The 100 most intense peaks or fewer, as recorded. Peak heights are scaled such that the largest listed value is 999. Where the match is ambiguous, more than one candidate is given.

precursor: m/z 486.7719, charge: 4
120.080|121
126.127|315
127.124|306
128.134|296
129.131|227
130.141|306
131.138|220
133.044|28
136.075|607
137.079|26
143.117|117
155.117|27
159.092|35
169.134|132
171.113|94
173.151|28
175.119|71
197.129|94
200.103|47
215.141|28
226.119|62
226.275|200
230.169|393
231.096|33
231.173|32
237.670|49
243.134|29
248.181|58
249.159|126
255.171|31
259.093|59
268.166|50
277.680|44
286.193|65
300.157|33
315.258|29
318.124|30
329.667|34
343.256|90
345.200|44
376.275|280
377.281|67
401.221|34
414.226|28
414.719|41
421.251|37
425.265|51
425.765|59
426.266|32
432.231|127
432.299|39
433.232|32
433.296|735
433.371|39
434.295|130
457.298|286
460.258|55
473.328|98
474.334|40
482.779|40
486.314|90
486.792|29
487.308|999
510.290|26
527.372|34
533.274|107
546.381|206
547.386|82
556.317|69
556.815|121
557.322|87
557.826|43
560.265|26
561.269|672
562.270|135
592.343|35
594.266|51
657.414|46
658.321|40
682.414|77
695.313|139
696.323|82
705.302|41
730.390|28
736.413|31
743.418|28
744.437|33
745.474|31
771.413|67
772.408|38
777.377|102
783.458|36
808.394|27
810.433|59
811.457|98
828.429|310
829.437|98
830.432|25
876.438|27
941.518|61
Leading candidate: [TMT6plex]-DSEPLGIEEAQIGK[TMT6plex] [very strong, 99%]
Molecular formula: C79[13C]8H144N18[15N]2O29
Theoretical neutral mass: 1943.0617 Da
Share of listed intensity explained: 50%
Backbone bonds with an ion: 11 of 13
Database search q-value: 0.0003
Organism: Homo sapiens
Order taken from the database: A10-Q11
Peaks accounted for: tag reporter = 126.127, tag reporter = 127.124, tag reporter = 128.134, tag reporter = 129.131, tag reporter = 130.141, tag reporter = 131.138, whole tag = 230.169, whole tag 13C = 231.173, int(PLG) = 268.166, int(GIE) = 300.157, b1 = 345.200, y1 = 376.275, y1 13C = 377.281, b2-H2O = 414.226, b2 = 432.231, b2 13C = 433.232, y2 = 433.296, y2 13C = 434.295, int(PLGIE) = 510.290, a3 = 533.274, y3 = 546.381, y3 13C = 547.386, b3 = 561.269, b3 13C = 562.270, y4-NH3 = 657.414, b4 = 658.321, y5 = 745.474, b5 = 771.413, b6-H2O = 810.433, b6 = 828.429, b6 13C = 829.437, b7 = 941.518

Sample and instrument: The material is from Homo sapiens. Recorded for this sample: strain: SaOS-2; material: osteosarcoma cells; tmt mix: MST4 overexpression and empty vector control, three replicates each. Digest: trypsin. The fragmentation method was HCD, and the measurements were made on Orbitrap Fusion.